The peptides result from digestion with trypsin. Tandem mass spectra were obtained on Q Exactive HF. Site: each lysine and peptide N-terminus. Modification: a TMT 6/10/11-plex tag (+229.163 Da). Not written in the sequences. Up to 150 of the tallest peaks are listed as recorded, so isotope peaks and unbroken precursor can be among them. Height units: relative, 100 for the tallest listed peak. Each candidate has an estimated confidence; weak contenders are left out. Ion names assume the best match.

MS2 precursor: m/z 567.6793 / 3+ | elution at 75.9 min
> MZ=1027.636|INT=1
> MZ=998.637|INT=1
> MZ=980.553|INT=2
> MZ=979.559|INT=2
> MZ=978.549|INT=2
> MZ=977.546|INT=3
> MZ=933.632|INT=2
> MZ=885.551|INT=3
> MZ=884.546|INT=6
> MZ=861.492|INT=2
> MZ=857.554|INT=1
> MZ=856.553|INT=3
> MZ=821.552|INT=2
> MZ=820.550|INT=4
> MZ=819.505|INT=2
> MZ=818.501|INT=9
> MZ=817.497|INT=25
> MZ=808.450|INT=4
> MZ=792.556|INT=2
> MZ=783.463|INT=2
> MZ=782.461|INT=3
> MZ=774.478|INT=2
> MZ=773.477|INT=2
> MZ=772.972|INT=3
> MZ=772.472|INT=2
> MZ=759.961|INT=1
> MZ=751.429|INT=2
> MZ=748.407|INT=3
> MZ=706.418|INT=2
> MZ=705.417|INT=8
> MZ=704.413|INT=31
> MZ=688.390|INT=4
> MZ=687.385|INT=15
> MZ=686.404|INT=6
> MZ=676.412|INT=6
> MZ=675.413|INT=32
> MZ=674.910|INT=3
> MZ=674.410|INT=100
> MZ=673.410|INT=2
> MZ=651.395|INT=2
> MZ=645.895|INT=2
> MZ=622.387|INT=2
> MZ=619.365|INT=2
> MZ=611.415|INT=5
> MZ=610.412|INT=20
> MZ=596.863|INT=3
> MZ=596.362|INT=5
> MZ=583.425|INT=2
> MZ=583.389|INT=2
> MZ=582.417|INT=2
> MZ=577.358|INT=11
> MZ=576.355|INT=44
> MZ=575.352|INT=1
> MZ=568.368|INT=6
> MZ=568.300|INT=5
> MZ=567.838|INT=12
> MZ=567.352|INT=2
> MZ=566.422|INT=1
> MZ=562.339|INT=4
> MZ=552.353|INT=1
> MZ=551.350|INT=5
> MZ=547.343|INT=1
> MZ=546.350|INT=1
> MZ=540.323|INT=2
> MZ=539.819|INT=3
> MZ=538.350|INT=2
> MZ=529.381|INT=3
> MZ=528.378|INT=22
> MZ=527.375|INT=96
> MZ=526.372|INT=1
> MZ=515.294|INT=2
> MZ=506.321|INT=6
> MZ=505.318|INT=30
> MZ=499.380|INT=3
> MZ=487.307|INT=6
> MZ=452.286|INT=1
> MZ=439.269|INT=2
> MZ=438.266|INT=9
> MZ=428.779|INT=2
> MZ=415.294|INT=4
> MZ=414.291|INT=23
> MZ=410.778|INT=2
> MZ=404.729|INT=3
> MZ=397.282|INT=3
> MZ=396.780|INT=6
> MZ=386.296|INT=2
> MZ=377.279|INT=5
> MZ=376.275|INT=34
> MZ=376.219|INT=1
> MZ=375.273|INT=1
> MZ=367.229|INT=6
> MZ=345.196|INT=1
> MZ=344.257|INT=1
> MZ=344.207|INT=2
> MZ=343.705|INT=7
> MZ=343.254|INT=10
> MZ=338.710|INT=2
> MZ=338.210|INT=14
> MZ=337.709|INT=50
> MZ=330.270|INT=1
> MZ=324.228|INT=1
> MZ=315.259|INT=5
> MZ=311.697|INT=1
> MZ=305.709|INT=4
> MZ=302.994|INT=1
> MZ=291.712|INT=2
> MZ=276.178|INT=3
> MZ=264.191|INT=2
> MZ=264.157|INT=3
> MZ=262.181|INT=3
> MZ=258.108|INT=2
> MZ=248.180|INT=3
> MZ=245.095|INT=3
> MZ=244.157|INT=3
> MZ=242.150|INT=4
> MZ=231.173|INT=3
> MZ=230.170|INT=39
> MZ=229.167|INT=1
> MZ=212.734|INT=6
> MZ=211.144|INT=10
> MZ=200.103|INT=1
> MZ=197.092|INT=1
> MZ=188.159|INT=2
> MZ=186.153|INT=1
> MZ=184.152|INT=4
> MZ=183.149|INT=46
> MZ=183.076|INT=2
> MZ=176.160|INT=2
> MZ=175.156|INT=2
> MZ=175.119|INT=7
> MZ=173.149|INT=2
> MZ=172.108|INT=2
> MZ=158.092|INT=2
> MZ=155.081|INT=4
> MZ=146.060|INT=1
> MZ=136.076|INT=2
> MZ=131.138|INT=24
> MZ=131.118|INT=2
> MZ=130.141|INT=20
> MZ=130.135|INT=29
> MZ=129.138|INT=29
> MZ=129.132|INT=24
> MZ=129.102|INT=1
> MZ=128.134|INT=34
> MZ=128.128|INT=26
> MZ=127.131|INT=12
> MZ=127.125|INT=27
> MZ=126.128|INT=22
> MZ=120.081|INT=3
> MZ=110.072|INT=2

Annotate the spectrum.
mz,ion
376.275,y1
505.318,y2
576.355,y3
704.413,y4
817.497,y5
1027.636,y7
343.254,b1
414.291,b2
527.375,b3
674.410,b4
884.546,b6
487.307,y2-H2O
244.157,y2-H2O^2
686.404,y4-H2O
687.385,y4-NH3
343.705,y4-H2O^2
610.412,b4-CH4SO
820.550,b6-CH4SO
933.632,b7-CH4SO
315.259,a1
386.296,a2
499.380,a3
856.553,a6
546.350,prec-CH4SO^3
172.108,int QA-CO
183.149,int PL-CO
200.103,int QA
211.144,int PL
242.150,int LQ
245.095,int M[Oxidation]P
324.228,int PLL
452.286,int PLLQ
230.170,whole tag
126.128,reporter
127.125,reporter
127.131,reporter
128.128,reporter
128.134,reporter
129.132,reporter
129.138,reporter
130.135,reporter
130.141,reporter
131.138,reporter
184.152,int PL-CO 13C
231.173,whole tag 13C
344.207,y4-H2O^2 13C
344.257,b1 13C
377.279,y1 13C
415.294,b2 13C
506.321,y2 13C
528.378,b3 13C
529.381,b3 13C2
577.358,y3 13C
611.415,b4-CH4SO 13C
675.413,b4 13C
676.412,b4 13C2
688.390,y4-NH3 13C
705.417,y4 13C
706.418,y4 13C2
818.501,y5 13C
819.505,y5 13C2
821.552,b6-CH4SO 13C
857.554,a6 13C
885.551,b6 13C

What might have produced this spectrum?
#1 IALM[Oxidation]PLLQAEK [high]

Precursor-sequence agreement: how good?
The calculated m/z comes out at 567.6843, for an error of -8.9 ppm.

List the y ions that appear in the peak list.
y1, y2, y3, y4, y5 and y7.

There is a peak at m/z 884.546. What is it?
The signal at m/z 884.546 is annotated b6: the first 6 residues (IALMPL), charge 1+.

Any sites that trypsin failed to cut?
Missed sites: 0.